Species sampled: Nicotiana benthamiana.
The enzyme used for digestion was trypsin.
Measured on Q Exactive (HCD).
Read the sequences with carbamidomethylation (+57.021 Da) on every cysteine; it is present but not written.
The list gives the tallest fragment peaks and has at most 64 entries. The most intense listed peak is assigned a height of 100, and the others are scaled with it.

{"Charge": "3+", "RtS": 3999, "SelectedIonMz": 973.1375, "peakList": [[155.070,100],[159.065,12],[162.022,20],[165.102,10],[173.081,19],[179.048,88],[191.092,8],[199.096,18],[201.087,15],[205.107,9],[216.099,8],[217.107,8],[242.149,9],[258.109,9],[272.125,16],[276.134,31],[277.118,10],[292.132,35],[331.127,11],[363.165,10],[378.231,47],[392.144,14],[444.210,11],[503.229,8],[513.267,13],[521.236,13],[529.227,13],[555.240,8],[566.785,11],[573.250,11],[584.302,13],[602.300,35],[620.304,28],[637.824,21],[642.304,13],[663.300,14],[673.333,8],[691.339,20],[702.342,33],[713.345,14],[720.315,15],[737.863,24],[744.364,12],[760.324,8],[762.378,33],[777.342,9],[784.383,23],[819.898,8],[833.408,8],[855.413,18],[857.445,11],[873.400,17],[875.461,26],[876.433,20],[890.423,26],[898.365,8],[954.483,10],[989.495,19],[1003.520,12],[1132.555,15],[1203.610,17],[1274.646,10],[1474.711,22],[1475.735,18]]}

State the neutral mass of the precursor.
A neutral mass of 2916.391 Da follows from (m/z − 1.00728) × 3.

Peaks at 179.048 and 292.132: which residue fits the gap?
Peak-to-peak difference 113.084; matches leucine or isoleucine (L/I), residue mass 113.084.

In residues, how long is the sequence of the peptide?
It has 27 residues.

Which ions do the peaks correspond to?
y1+ +C (179.048); y2+ +L (292.132); y7+ (898.365); b2+ +FQ (276.134); b3+ +S (363.165); b5+ +SA (521.236); b6+ +V (620.304); b7+ +A (691.339); b8+ +A (762.378); b9+ +L (875.461); b10+ +Q (1003.520); b11+ +E (1132.555); b12+ +A (1203.610); b13+ +A (1274.646); b15+ +EA (1474.711); b5-H2O+ (503.229); b7-H2O+ (673.333); b8-H2O+ (744.364); b9-H2O+ (857.445); AVA internal (242.149); EAA internal (272.125); DTN internal (331.127); FED internal (392.144); DTNL internal (444.210)

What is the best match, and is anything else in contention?
FQSSAVAALQEAAEAYLVGLFEDTNLC
Estimated probability: 0.99

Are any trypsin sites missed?
Zero missed sites.

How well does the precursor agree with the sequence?
Calculated m/z: 973.1357; error: +1.9 ppm.